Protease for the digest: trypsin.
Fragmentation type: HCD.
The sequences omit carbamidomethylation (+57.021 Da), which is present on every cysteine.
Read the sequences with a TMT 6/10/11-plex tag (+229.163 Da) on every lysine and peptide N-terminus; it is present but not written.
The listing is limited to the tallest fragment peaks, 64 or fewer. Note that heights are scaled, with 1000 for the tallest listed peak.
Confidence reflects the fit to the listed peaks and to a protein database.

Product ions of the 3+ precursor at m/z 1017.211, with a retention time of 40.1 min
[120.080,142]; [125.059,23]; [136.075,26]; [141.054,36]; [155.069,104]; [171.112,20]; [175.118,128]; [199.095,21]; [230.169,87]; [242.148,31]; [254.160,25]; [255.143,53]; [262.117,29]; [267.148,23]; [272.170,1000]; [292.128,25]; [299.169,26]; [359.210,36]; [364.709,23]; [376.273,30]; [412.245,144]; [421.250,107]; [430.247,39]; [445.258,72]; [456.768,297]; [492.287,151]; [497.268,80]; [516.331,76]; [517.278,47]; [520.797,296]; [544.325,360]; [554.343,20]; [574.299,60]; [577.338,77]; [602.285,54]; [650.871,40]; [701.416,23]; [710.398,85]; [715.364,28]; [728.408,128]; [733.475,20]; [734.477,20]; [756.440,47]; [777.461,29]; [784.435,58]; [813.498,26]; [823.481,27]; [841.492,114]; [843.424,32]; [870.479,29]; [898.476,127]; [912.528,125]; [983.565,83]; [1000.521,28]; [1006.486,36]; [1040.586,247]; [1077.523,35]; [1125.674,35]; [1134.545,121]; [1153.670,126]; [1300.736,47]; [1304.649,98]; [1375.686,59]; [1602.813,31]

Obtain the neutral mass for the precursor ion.
The expression (m/z − 1.00728) × 3 evaluates to 3048.611 Da.

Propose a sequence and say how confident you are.
AGSVPSLAAGLFFGGLAGLGAYQLSQDPR (firm)

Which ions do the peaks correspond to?
Imm-F 120.080, Imm-Y 136.075, internal GL 171.112, y1 175.118, intact tag 230.169, internal QL 242.148, y2-H2O 254.160, y2-NH3 255.143, internal FGG 262.117, y2 272.170, internal YQ 292.128, internal GGLA 299.169, b3 445.258, internal PSLAAG 497.268, a4 516.331, b4 544.325, y5 602.285, b6-H2O 710.398, y6 715.364, b6 728.408, a7 813.498, b7-H2O 823.481, b7 841.492, y7 843.424, b8 912.528, b9 983.565, y8 1006.486, b10 1040.586, y9 1077.523, a11 1125.674, y10 1134.545, b11 1153.670, b12 1300.736, y12 1304.649, y13 1375.686, y16 1602.813

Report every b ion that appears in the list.
b3, b4, b6, b7, b8, b9, b10, b11 and b12.

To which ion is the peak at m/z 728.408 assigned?
m/z 728.408: b6, the first 6 residues (AGSVPS), charge 1+.

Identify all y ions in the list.
y1, y2, y5, y6, y7, y8, y9, y10, y12, y13 and y16.

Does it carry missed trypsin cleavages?
No, none.